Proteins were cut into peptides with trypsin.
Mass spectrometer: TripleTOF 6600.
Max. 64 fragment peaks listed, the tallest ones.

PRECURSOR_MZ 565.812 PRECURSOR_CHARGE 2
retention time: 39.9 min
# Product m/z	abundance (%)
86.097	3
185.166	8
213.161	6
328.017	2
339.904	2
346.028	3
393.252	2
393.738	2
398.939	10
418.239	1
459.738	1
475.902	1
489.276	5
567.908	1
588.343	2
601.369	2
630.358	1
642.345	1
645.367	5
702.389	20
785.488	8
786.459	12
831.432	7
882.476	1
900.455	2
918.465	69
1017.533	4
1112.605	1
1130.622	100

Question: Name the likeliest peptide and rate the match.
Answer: {"IVSEGGVASGVR": "confident"}

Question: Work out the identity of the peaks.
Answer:
m/z 418.239: y4
m/z 489.276: y5
m/z 588.343: y6
m/z 645.367: y7
m/z 702.389: y8
m/z 831.432: y9
m/z 918.465: y10
m/z 459.738: y10(2+)
m/z 1017.533: y11
m/z 213.161: b2
m/z 642.345: b7
m/z 900.455: y10-H2O
m/z 185.166: a2
m/z 1130.622: precursor
m/z 86.097: immonium L/I

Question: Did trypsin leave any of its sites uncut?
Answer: Count: 0.

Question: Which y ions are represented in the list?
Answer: y4, y5, y6, y7, y8, y9, y10 and y11.